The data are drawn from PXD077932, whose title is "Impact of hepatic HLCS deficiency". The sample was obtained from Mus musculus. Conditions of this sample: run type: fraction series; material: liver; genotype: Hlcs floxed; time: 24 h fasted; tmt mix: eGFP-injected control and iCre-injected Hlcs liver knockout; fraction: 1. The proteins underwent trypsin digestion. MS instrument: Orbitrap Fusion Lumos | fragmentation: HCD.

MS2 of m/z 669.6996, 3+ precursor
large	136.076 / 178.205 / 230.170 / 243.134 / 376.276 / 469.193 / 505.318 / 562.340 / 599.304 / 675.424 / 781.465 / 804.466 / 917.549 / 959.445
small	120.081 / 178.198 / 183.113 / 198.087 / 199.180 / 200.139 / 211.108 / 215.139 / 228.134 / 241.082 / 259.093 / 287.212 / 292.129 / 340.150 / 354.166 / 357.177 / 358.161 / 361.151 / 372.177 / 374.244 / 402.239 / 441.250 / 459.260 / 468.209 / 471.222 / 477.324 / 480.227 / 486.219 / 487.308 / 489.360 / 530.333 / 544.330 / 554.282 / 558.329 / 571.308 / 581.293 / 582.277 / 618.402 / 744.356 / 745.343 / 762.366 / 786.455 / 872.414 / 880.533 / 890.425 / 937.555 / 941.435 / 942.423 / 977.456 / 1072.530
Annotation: 136.08 Y immonium, 200.14 a(2), 211.11 b(2)-NH3, 215.14 internal EL-CO, 228.13 b(2), 230.17 cleaved tag, 241.08 internal EE-H2O, 243.13 internal EL, 259.09 internal EE, 292.13 internal YQ, 340.15 b(3)-NH3, 354.17 internal EEL-H2O, 357.18 b(3), 358.16 internal VEE, 372.18 internal EEL, 376.28 y(1), 468.21 b(4)-H2O, 469.19 b(4)-NH3, 486.22 b(4), 487.31 y(2)-H2O, 505.32 y(2), 544.33 y(3)-H2O, 562.34 y(3), 571.31 a(5), 581.29 b(5)-H2O, 582.28 b(5)-NH3, 599.30 b(5), 675.42 y(4), 744.36 b(6)-H2O, 745.34 b(6)-NH3, 762.37 b(6), 786.46 y(5)-H2O, 804.47 y(5), 872.41 b(7)-H2O, 890.43 b(7), 917.55 y(6), 959.45 b(8)-H2O, 977.46 b(8), 1072.53 b(9)-H2O
Match: QVEELYQSLLELGEK(+229.16), confident, 99%
Mods: a TMT 6/10/11-plex tag on K15
Molecular formula: C87[13C]4H148N19[15N]O30
Explained intensity: 75%
Observed mass: 2006.077 Da
Order not fixed by the main ion series: Q1-V2